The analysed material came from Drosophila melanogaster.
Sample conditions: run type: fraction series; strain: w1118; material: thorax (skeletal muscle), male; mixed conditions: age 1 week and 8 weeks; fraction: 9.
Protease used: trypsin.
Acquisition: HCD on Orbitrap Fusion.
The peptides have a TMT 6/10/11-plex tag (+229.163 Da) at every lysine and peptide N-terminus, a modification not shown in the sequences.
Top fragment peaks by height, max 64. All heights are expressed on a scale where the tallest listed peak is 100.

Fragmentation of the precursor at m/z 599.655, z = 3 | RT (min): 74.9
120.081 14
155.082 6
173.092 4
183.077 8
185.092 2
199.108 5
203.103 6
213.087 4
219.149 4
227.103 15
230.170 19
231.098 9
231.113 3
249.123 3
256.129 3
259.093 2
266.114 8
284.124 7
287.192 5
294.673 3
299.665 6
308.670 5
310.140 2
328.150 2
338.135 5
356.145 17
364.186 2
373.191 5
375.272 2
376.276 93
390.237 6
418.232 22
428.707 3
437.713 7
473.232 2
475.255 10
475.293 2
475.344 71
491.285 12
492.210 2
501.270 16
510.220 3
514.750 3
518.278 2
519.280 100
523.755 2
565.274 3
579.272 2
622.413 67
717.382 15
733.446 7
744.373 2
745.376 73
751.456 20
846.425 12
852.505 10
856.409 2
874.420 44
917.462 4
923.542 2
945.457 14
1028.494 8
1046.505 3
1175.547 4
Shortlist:
#1 GMTPEEATEFVK (confidence 0.99)
Elemental formula: C74[13C]8H131N15[15N]2O25S
Calculated mass: 1795.9432 Da
Cleavages seen: 10 of 11
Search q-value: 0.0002
From protein: SD19268p (Dmel\CG8778, A1Z934)
Position in protein: 108-119
Species: Drosophila melanogaster
Neutral mass: 1795.943 Da
Order not shown by the fragments: P4-E5
Marked peaks: {"519.280": "b3", "376.276": "y1", "745.376": "b5", "475.344": "y2", "622.413": "y3", "874.420": "b6", "418.232": "b2", "751.456": "y4", "230.170": "tag ion", "356.145": "internal PEE", "501.270": "b3-H2O", "717.382": "a5", "227.103": "internal PE", "120.081": "immonium F", "945.457": "b7", "491.285": "a3", "846.425": "a6", "852.505": "y5", "231.098": "internal TE", "1028.494": "b8-H2O", "733.446": "y4-H2O", "203.103": "internal TE-CO", "155.082": "internal AT-H2O", "390.237": "a2", "338.135": "internal PEE-H2O", "199.108": "internal TP", "287.192": "b1", "1175.547": "b9", "213.087": "internal TE-H2O", "173.092": "internal AT", "917.462": "a7", "1046.505": "b8", "518.278": "y7-NH3^2", "856.409": "b6-H2O", "923.542": "y6", "259.093": "internal EE", "328.150": "internal TPE", "310.140": "internal TPE-H2O"}